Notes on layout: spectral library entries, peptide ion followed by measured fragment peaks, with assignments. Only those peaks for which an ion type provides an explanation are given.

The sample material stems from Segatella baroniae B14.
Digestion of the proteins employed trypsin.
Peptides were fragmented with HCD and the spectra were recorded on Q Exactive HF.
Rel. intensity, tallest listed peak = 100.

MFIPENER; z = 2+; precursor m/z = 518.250
904.454 (5) <y7> | 757.385 (18) <y6>
644.301 (100) <y5> | 627.275 (5) <y5-NH3>
626.287 (1) <y5-H2O> | 547.247 (4) <y4>
470.191 (1) <internal PENE> | 418.205 (7) <y3>
401.177 (2) <y3-NH3> | 392.202 (3) <b3>
379.198 (1) <y6²⁺> | 341.146 (2) <internal PEN>
322.654 (18) <y5²⁺> | 304.161 (1) <y2>
279.117 (52) <b2> | 251.122 (77) <a2>
244.093 (1) <internal EN> | 227.103 (2) <internal PE>
199.108 (1) <internal PE-CO> | 175.119 (10) <y1>
158.093 (1) <y1-NH3> | 120.081 (9) <imm. F>
104.053 (12) <imm. M> | 102.056 (1) <imm. E>
86.097 (46) <imm. L/I> | 84.045 (2) <imm. E-H2O>
Estimated probability: 99%

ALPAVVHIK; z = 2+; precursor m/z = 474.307
763.484 (22) <y7> | 666.431 (25) <y6>
617.379 (10) <internal PAVVHI> | 595.394 (23) <y5>
504.294 (19) <internal PAVVH> | 496.325 (9) <y4>
449.288 (3) <internal VVHI> | 407.241 (3) <internal AVVH>
397.256 (11) <y3> | 382.245 (100) <y7²⁺>
379.246 (1) <y3-H2O> | 367.235 (4) <internal PAVV>
350.219 (3) <internal VHI> | 336.203 (4) <internal VVH>
268.166 (6) <internal PAV> | 260.197 (8) <y2>
251.151 (5) <internal HI> | 242.187 (1) <y2-H2O>
237.135 (2) <internal VH> | 223.156 (2) <internal HI-CO>
185.129 (11) <b2> | 169.098 (20) <internal PA>
157.134 (46) <a2> | 147.113 (13) <y1>
141.103 (16) <internal PA-CO> | 130.087 (6) <y1-NH3>
129.103 (9) <y1-H2O> | 110.072 (5) <imm. H>
86.097 (39) <imm. L/I> | 84.082 (6) <imm. K-NH3>
72.082 (3) <imm. V> | 70.066 (45) <imm. P>
Estimated probability: 99%

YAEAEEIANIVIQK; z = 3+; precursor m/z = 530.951
806.357 (14) <b7> | 785.491 (56) <y7>
768.460 (19) <y7-NH3> | 714.451 (68) <y6>
693.269 (54) <b6> | 600.407 (40) <y5>
564.230 (31) <b5> | 487.323 (100) <y4>
435.190 (24) <b4> | 401.166 (14) <internal AEAE>
398.240 (23) <internal ANIV> | 388.255 (92) <y3>
364.150 (37) <b3> | 330.129 (34) <internal EAE>
327.202 (36) <internal NIV> | 299.171 (27) <internal IAN>
275.171 (56) <y2> | 272.123 (21) <internal AEA>
259.092 (21) <internal EE> | 258.143 (59) <y2-NH3>
257.160 (37) <y2-H2O> | 241.081 (17) <internal EE-H2O>
235.108 (41) <b2> | 228.134 (32) <internal NI>
213.160 (17) <internal IV> | 207.113 (42) <a2>
201.087 (45) <internal AE> | 200.139 (27) <internal NI-CO>
186.087 (30) <internal AN> | 185.165 (18) <internal IV-CO>
147.113 (38) <y1> | 136.076 (96) <imm. Y>
130.086 (25) <y1-NH3> | 129.102 (37) <y1-H2O>
Estimated probability: 99%